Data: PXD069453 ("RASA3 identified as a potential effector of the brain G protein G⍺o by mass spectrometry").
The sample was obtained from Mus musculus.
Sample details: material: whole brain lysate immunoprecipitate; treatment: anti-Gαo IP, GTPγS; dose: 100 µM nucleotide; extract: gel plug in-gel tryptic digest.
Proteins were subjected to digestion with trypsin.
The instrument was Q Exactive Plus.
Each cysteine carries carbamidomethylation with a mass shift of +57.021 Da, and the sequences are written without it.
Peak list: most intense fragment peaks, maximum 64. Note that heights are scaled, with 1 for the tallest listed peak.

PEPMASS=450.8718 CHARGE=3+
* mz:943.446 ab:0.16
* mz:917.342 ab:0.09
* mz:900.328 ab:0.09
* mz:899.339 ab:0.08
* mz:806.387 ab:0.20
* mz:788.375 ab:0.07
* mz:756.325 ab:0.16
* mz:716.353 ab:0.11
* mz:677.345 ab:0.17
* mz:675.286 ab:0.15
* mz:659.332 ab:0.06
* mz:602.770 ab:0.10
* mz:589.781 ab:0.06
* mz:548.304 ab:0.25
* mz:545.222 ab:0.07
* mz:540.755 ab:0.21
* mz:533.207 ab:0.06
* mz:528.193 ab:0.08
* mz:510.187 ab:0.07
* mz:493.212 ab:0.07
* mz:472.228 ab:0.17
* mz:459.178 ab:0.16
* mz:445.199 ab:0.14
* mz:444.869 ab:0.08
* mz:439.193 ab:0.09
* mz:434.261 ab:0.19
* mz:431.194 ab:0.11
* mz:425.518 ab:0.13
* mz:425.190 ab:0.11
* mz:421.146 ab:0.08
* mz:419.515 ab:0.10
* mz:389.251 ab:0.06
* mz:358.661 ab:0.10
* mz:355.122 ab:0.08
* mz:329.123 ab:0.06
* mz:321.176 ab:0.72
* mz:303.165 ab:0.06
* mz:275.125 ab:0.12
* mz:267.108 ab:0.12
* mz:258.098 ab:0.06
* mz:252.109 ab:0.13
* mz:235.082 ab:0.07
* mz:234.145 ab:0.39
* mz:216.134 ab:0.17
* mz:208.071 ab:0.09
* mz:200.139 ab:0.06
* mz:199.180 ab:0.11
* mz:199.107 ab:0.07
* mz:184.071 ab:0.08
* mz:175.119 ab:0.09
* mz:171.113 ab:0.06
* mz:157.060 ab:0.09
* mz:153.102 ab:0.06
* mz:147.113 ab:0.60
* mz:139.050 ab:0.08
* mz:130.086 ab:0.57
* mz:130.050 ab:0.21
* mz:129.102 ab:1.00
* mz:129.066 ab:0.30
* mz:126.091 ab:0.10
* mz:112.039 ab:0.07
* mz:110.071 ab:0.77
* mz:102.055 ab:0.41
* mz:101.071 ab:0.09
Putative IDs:
1. [Acetyl]-NNHHEENISSK	0.90
Elemental formula: C54H83N19O22; Monoisotopic mass: 1349.5960 Da; Cleavages seen: 10 of 10; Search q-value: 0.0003; Taxon: Mus musculus; Residues whose order the peaks leave open: none
Fragment ions: y1 at 147.113 | y2 at 234.145 | y3 at 321.176 | y4 at 434.261 | y5 at 548.304 | y6 at 677.345 | y7 at 806.387 | y8 at 943.446 | y8^2 at 472.228 | y9^2 at 540.755 | b1 at 157.060 | b4 at 545.222 | b7 at 917.342 | b7^2 at 459.178 | y1-H2O at 129.102 | y1-NH3 at 130.086 | y2-H2O at 216.134 | y3-H2O at 303.165 | y6-H2O at 659.332 | y7-H2O at 788.375 | b4-NH3 at 528.193 | b5-NH3^2 at 329.123 | b7-H2O at 899.339 | b7-NH3 at 900.328 | a1 at 129.066 | precursor-H2O^3 at 444.869 | precursor-NH3^3 at 445.199 | internal NH at 252.109 | internal HE at 267.108 | internal HH at 275.125 | internal HHEE at 533.207 | E immonium at 102.055 | H immonium at 110.071